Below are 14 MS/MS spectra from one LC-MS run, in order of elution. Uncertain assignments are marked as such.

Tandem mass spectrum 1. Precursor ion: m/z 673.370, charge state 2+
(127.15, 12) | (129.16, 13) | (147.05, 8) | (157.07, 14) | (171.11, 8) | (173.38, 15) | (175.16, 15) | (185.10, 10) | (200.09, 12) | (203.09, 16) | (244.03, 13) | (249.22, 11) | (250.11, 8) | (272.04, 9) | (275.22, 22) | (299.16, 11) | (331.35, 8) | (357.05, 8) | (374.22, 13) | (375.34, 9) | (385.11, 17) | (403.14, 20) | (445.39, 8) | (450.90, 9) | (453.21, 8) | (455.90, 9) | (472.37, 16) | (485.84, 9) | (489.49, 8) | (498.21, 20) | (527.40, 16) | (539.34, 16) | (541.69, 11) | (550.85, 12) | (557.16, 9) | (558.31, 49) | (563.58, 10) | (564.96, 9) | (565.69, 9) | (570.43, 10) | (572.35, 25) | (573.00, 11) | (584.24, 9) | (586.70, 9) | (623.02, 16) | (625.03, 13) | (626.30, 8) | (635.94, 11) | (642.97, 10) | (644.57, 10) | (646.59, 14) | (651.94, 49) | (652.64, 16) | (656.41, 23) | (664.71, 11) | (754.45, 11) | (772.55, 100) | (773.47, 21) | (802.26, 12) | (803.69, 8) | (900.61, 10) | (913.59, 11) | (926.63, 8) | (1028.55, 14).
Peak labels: 772.55 is y7+, 572.35 is y10++, 275.22 is y2+, 773.47 is y7+ iso1, 403.14 is b4+, 385.11 is b4-H2O+, 472.37 is y8++ or y4-NH3+, 623.02 is y11++, 203.09 is b2+, 175.16 is a2+, 754.45 is y7-H2O+, 185.10 is b2-H2O+, 557.16 is b5-NH3+, 272.04 is b3-H2O+, 147.05 is y1+, 926.63 is y8-NH3+, 489.49 is y4+
Rank 1: TTSLK[Carbamyl]PADVDKK - high, 90%
Bonds covered: 7 of 11 | From protein: Large ribosomal subunit protein uL13 (rplM, A9W605) | Residues: 3-14

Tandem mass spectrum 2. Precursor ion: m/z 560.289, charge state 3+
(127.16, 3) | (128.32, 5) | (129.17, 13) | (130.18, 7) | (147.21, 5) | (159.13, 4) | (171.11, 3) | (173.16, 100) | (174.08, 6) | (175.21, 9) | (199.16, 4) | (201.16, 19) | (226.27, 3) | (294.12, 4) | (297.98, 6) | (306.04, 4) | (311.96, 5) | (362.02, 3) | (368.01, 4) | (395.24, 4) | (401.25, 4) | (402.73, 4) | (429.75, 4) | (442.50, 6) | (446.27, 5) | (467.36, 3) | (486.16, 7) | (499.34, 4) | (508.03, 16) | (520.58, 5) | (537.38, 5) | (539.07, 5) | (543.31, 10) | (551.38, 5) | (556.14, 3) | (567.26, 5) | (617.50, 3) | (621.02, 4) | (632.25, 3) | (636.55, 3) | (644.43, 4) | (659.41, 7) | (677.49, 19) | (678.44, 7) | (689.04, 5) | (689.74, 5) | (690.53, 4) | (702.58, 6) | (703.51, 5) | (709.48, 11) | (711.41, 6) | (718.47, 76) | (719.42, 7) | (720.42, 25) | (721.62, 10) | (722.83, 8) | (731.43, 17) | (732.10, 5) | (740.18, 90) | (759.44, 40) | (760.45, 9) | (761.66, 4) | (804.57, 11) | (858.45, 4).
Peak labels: -
Rank 1: unassigned

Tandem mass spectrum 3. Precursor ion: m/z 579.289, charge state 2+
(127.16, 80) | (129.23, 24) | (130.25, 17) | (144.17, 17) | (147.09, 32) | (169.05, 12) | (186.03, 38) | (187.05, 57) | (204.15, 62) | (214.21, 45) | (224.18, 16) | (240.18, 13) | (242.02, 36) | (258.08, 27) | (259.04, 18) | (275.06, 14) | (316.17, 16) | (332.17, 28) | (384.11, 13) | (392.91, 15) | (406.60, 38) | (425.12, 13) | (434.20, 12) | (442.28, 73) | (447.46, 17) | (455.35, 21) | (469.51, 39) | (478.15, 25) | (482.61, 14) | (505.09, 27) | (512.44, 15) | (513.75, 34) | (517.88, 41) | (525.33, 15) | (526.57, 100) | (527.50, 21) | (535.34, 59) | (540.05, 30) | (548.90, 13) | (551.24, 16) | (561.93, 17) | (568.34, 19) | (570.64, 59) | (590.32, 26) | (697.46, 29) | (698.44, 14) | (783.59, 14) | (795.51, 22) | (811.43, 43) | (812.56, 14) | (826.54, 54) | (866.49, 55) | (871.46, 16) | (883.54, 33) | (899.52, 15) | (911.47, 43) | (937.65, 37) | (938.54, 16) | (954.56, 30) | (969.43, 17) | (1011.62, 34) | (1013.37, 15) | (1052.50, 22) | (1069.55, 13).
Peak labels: 442.28 is b8++, 204.15 is y2+, 570.64 is prec-H2O++, 186.03 is y2-H2O+, 883.54 is b8+, 954.56 is b9+, 258.08 is y3-NH3+, 590.32 is y6+, 795.51 is b7-NH3+, 568.34 is b5+, 144.17 is a1+, 969.43 is y10-NH3+, 551.24 is b5-NH3+, 899.52 is y9+, 275.06 is y3+
Rank 1: K[Carbamyl]SATHPFAANA - moderate, 75%; or [Carbamyl]-KSATHPFAANA - very low, 10%
Too few site-determining ions to place the modification firmly.
From protein: 5,6,7,8-tetrahydromethanopterin hydro-lyase (Mchl_2169, B7KXE2) | Residues: 160-170

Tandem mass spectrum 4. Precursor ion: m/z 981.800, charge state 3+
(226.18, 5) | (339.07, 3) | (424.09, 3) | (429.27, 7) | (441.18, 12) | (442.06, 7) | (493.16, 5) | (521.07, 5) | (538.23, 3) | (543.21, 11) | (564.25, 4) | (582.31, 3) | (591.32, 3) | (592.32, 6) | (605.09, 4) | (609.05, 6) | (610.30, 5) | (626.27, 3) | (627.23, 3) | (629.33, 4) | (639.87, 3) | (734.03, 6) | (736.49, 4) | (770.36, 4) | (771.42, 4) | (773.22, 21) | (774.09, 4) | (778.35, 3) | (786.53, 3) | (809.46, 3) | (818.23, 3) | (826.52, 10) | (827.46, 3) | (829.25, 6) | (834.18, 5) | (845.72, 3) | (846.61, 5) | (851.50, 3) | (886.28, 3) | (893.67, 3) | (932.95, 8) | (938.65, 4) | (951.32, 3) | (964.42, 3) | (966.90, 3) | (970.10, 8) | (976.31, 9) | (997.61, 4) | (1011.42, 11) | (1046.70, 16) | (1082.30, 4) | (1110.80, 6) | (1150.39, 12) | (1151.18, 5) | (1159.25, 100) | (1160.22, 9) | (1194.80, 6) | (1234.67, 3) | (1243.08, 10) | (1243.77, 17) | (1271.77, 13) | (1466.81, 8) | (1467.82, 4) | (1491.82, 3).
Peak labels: 1159.25 is y24++, 773.22 is y24+++, 1046.70 is y21++, 1271.77 is y27++, 441.18 is b5-H2O+, 1150.39 is y24-H2O++, 543.21 is y5+, 1011.42 is y20++, 826.52 is y8+, 1243.08 is y26++, 1466.81 is y15+, 429.27 is y4+, 734.03 is y15++, 1194.80 is y25++, 1110.80 is y23++, 846.61 is y17++, 1467.82 is y15+ iso1, 1082.30 is y22++, 997.61 is y10+, 538.23 is b6-H2O+, 827.46 is y8+ iso1, 809.46 is y8-NH3+
Rank 1: ETGNGPAPGAATNNPKPEAATGNPADNPNAK - high, 90%
Bonds covered: 14 of 30 | From protein: Uncharacterized protein (Mchl_0425, B7L083) | Residues: 104-134 | Cleavage: one end was not made by the enzyme

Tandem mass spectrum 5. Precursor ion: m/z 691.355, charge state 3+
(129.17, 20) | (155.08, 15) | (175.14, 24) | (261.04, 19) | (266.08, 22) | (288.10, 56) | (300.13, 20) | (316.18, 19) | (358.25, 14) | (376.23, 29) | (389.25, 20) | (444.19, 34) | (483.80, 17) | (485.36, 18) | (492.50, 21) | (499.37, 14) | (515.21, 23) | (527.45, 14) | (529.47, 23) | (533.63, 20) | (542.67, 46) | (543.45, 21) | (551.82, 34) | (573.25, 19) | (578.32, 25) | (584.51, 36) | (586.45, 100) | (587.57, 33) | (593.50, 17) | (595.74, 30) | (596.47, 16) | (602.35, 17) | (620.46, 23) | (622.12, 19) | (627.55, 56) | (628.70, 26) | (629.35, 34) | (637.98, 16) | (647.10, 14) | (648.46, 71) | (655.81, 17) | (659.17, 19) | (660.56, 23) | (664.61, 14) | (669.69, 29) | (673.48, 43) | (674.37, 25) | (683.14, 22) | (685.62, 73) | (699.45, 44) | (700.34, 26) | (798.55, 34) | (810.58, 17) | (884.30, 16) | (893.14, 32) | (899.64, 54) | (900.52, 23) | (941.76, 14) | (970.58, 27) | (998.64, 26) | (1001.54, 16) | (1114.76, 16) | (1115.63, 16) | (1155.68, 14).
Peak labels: 586.45 is y5+, 685.62 is prec-H2O+++, 288.10 is b3+, 899.64 is y8+, 699.45 is y6+, 444.19 is b9++ or a5+, 551.82 is b11++, 798.55 is y7+, 587.57 is y5+ iso1, 893.14 is y17++, 970.58 is y9+, 700.34 is y6+ iso1, 578.32 is b12-H2O++, 900.52 is y8+ iso1, 129.17 is y1-H2O+, 593.50 is y11++, 637.98 is b13++, 1001.54 is b10+, 155.08 is b2-H2O+, 527.45 is y10-H2O++, 358.25 is y10+++
Rank 1: N[Deamidated]GDPSKGETNTATVLPVKDK - high, 85%
Bonds covered: 8 of 19

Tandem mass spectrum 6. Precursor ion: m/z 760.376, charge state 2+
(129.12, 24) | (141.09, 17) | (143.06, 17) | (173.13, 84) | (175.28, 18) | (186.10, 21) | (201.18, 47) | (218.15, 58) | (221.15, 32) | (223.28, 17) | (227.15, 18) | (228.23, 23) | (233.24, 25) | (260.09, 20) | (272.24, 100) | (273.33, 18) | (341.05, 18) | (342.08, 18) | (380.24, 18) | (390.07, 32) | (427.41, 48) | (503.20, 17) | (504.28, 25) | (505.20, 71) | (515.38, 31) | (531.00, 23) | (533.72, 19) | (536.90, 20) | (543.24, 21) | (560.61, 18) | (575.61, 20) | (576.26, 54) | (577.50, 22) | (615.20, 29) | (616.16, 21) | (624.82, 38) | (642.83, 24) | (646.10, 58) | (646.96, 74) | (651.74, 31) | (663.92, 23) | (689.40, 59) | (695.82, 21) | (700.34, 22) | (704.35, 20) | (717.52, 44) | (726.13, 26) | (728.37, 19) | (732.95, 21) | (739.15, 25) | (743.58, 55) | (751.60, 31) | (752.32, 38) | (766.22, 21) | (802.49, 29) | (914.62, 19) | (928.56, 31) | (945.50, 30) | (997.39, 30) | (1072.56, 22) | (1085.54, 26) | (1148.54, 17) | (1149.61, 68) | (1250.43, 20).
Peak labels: 272.24 is b3+, 173.13 is a2+, 505.20 is y5+, 1149.61 is y11+, 689.40 is y7+, 218.15 is y2+, 576.26 is y6+, 201.18 is b2+, 624.82 is y12++, 390.07 is y4+, 751.60 is prec-H2O++, 945.50 is y9+, 129.12 is y1-H2O+
Rank 1: TVAVGM[Oxidation]QQIAN[Deamidated]GDAK - very high, 99%
Bonds covered: 9 of 14

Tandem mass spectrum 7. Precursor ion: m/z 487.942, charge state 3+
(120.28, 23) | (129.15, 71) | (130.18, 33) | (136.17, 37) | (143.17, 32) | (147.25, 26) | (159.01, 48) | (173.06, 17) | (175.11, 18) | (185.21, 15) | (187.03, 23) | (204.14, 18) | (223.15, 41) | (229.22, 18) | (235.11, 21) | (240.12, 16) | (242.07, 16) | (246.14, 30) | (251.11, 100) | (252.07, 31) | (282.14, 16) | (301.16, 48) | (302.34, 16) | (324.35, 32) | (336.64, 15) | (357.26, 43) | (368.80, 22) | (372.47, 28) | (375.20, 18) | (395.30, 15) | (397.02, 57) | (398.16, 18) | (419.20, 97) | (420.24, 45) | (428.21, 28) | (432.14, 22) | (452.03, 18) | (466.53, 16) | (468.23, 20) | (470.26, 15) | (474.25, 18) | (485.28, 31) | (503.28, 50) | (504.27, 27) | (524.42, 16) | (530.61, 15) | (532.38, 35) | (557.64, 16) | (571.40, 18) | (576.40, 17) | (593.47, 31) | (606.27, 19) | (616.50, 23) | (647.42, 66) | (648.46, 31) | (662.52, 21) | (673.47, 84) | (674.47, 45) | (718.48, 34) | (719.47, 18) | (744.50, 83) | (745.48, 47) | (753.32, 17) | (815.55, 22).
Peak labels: 251.11 is b2+, 419.20 is b4+, 673.47 is y6+, 744.50 is y7+, 129.15 is y1-H2O+, 647.42 is b6+, 503.28 is y4+, 745.48 is y7+ iso1, 674.47 is y6+ iso1, 223.15 is a2+, 532.38 is b5+, 718.48 is b7+, 324.35 is b6++, 648.46 is b6+ iso1, 246.14 is y2+, 147.25 is y1+, 616.50 is y5+, 815.55 is y8+, 229.22 is y2-NH3+, 375.20 is y3+, 719.47 is b7+ iso1, 395.30 is b8++
Rank 1: HLPAIN[Deamidated]AAGIQEVK - very high, 98%
Bonds covered: 11 of 13 | From protein: DNA-directed RNA polymerase subunit beta' (rpoC, A9W8N9) | Residues: 873-886

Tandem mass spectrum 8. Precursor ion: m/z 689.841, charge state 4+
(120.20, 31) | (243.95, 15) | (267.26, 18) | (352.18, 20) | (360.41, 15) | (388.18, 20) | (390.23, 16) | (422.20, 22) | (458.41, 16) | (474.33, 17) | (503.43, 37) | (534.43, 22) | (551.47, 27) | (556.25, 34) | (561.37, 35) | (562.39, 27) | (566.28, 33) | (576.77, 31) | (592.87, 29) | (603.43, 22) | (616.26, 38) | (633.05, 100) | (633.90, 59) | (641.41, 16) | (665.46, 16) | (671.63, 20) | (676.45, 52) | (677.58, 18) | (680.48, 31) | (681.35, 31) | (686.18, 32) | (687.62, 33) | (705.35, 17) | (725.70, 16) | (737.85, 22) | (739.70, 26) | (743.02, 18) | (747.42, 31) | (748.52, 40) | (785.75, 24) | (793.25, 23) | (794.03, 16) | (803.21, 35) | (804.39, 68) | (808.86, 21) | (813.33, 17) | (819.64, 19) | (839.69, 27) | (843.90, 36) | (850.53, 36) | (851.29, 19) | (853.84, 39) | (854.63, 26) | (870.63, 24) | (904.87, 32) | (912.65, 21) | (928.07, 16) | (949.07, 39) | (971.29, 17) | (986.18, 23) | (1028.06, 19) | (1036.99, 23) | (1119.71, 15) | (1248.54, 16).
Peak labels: 633.05 is b18+++, 676.45 is y5+, 853.84 is y15++, 949.07 is b18++, 850.53 is b8+, 561.37 is y4+, 904.87 is y16++, 680.48 is b6+, 747.42 is y6+, 551.47 is b5+, 422.20 is b4+, 603.43 is y16+++, 677.58 is y5+ iso1, 1248.54 is b23++
Rank 1: [Carbamyl]-GIHAEELGVTAEHHSLGDIADWLSR - low, 60%

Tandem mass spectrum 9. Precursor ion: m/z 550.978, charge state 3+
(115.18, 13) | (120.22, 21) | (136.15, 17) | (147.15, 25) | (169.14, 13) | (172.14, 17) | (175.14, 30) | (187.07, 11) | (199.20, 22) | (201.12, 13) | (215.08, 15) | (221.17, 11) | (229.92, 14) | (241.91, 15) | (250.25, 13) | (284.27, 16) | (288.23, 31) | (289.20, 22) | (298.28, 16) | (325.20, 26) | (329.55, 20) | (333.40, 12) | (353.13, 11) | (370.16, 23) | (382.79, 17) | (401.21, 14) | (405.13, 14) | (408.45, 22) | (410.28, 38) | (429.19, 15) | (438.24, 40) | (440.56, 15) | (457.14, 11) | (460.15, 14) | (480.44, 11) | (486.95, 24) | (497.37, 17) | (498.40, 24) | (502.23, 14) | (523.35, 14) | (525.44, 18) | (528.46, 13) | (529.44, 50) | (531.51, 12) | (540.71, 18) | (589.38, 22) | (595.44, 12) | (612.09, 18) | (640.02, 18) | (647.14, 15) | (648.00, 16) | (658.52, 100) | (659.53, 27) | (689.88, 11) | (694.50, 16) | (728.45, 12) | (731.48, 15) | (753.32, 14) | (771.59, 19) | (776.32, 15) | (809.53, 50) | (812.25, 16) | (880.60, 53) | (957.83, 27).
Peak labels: 658.52 is y5+, 880.60 is b8+, 809.53 is b7+, 529.44 is y4+, 288.23 is y2+, 175.14 is y1+, 659.53 is y5+ iso1, 498.40 is b4+, 771.59 is y6+, 497.37 is b9++, 694.50 is b6+, 298.28 is b5++, 595.44 is b5+
Rank 1: [Carbamidomethyl]-KPQSPVDALEQLLR - moderate, 65%

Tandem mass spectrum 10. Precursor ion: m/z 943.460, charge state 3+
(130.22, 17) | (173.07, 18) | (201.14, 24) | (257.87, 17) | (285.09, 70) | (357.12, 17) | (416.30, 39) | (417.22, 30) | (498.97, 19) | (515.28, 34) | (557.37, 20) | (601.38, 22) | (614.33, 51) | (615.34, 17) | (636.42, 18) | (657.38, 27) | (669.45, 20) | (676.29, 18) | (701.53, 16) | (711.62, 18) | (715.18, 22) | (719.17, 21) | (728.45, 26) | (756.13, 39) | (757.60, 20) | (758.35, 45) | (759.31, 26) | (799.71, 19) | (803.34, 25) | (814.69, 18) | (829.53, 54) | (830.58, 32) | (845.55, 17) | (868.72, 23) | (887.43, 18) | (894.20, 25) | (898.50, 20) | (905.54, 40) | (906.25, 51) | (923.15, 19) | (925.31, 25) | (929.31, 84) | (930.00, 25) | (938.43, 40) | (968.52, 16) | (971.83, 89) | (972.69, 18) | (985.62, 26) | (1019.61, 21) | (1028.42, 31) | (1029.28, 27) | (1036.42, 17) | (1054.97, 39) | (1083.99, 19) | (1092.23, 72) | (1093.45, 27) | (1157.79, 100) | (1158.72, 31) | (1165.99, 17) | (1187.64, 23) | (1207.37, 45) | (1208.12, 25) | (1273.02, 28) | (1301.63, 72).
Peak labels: 1157.79 is y19++, 971.83 is y16++, 1092.23 is y18++, 285.09 is b3+, 1207.37 is y20++, 905.54 is y23+++, 416.30 is b4+, 515.28 is b5+, 1028.42 is y17++, 1273.02 is y21++, 985.62 is y8+, 728.45 is y18+++, 898.50 is y7+, 923.15 is y15++, 887.43 is b8+, 968.52 is y8-NH3+
Rank 1: [Carbamyl]-ALGMVMQLPERDKLSMSFEQMTSR - very low, 35%

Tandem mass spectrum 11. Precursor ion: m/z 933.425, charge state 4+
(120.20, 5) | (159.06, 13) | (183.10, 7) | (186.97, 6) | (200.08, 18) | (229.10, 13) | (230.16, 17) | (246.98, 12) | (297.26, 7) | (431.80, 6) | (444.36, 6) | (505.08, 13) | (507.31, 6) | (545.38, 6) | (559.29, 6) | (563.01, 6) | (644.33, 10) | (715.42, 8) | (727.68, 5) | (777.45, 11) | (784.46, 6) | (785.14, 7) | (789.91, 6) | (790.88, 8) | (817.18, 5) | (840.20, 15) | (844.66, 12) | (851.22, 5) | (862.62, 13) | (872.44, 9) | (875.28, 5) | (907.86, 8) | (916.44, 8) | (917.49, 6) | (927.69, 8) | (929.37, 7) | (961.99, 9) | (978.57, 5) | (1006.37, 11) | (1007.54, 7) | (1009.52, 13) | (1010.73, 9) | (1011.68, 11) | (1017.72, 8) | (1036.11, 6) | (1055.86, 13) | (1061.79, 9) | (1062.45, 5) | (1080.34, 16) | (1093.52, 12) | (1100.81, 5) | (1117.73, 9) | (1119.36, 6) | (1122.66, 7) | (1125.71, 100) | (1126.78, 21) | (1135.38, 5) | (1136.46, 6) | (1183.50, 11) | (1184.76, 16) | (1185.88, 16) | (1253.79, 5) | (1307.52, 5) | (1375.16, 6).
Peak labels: 230.16 is b2+, 1184.76 is y20++, 1009.52 is y8+, 862.62 is y7+, 1011.68 is y25+++, 1006.37 is b25+++, 644.33 is y5+, 715.42 is y6+, 1122.66 is y9+, 507.31 is y4+, 1036.11 is y17++, 431.80 is y7++, 120.20 is immonium F
Rank 1: [Carbamyl]-DAQPIMFHHGWPLSSDDWDAQMLFFAHQGFR - moderate, 80%

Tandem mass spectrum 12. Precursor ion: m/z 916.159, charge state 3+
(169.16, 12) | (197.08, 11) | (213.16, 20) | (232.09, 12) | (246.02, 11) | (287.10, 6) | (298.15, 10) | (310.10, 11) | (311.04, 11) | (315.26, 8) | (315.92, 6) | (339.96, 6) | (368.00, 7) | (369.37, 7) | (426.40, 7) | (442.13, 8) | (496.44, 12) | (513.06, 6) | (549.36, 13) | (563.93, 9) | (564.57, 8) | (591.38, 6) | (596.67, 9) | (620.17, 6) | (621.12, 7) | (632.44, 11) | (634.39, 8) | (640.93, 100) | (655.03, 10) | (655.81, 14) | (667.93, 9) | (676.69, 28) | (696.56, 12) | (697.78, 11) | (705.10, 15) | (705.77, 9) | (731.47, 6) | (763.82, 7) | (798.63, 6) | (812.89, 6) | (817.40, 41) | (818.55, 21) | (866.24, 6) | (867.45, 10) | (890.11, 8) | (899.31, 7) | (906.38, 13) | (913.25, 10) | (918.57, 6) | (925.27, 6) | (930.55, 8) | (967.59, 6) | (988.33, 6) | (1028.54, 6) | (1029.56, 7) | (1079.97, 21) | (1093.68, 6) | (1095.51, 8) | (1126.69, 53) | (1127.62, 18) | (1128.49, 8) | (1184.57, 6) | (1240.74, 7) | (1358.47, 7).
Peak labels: 640.93 is b14++, 1126.69 is y10+, 817.40 is y7+, 676.69 is b15++, 818.55 is y7+ iso1, 213.16 is b2+, 1127.62 is y10+ iso1, 705.10 is b16++, 232.09 is y2+, 298.15 is a3+, 563.93 is y10++, 930.55 is y8+, 1095.51 is b12+, 1029.56 is y9+, 967.59 is b10+
Rank 1: VIIDQNGGVAGANAAGVLPVLPLMEN[Deamidated]GR - moderate, 80%

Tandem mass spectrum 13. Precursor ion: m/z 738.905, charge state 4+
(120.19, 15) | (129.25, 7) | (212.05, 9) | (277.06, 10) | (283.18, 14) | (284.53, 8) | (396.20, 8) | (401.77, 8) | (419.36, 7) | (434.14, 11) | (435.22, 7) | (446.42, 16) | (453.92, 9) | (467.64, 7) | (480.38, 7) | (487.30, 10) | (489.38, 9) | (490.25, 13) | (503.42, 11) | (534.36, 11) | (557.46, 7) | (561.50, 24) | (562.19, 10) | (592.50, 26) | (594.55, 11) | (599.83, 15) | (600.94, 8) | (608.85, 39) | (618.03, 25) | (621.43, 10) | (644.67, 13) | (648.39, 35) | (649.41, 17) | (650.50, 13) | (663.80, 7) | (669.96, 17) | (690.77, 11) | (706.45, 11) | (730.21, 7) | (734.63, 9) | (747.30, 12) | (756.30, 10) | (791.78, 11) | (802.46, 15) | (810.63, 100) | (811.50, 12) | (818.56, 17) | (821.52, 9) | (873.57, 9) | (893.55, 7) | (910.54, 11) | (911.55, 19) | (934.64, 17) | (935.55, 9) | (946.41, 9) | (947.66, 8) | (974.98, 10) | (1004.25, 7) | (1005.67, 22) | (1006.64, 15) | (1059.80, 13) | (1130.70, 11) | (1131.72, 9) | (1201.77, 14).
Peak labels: 810.63 is y16++, 648.39 is y6+, 618.03 is b11++, 561.50 is y5+, 1005.67 is b9+, 934.64 is b8+, 818.56 is y8+, 669.96 is y13++ or b19+++, 649.41 is y6+ iso1, 446.42 is y4+, 1006.64 is b9+ iso1, 1201.77 is y12+, 1130.70 is y11+, 706.45 is b6+, 910.54 is y18++, 503.42 is b9++, 974.98 is y19++, 1131.72 is y11+ iso1, 935.55 is b8+ iso1, 821.52 is b7+, 734.63 is prec-H2O++++, 947.66 is b18++, 1004.25 is b19++, 480.38 is b4+
Rank 1: NN[Deamidated]IHIIDLAQTVPALHAALQAVSDTVAR - low, 45%; or N[Deamidated]NIHIIDLAQTVPALHAALQAVSDTVAR - very low, 35%
Too few site-determining ions to place the modification firmly.
From protein: Small ribosomal subunit protein uS2 (rpsB, A9W4G3) | Residues: 37-64

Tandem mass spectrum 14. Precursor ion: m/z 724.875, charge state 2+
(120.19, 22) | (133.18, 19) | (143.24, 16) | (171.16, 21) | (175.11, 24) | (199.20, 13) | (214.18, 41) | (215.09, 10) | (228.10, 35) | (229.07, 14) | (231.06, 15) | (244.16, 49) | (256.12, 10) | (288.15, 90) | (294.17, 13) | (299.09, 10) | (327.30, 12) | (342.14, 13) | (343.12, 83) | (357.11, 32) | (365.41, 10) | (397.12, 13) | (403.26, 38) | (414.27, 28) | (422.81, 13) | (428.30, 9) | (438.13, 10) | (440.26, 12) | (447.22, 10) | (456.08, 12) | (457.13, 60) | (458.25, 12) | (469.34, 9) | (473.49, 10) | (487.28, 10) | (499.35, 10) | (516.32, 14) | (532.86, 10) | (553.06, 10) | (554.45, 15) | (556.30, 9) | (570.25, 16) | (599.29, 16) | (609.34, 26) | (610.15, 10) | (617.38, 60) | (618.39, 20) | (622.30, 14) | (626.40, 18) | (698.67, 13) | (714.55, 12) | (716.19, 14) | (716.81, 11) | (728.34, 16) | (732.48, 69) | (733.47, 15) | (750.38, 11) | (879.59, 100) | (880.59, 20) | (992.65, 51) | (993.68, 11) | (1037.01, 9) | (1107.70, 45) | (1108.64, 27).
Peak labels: 879.59 is y7+, 288.15 is y2+, 732.48 is y6+, 617.38 is y5+, 457.13 is b4+, 992.65 is y8+, 1107.70 is y9+, 214.18 is b2+, 403.26 is y3+, 1108.64 is y9+ iso1, 175.11 is y1+, 120.19 is immonium F, 880.59 is y7+ iso1, 618.39 is y5+ iso1, 570.25 is b5+, 733.47 is y6+ iso1, 554.45 is y9++, 516.32 is y4+, 716.19 is prec-H2O++, 342.14 is b3+, 440.26 is b4-NH3+ or y7++, 458.25 is b4+ iso1, 993.68 is y8+ iso1, 499.35 is y4-NH3+
Rank 1: [Carbamyl]-AVQDLFDTIDLR - high, 85%
Bonds covered: 10 of 11

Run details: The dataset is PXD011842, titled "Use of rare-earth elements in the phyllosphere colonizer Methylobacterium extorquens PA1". Species of origin: Methylorubrum extorquens PA1. Conditions of this sample: strain: PA1; material: bacterial cells. The protease here was trypsin. Fragmentation was carried out by HCD, with Orbitrap Fusion as the instrument. Fragments were measured at unit resolution, so match them within 0.5 m/z.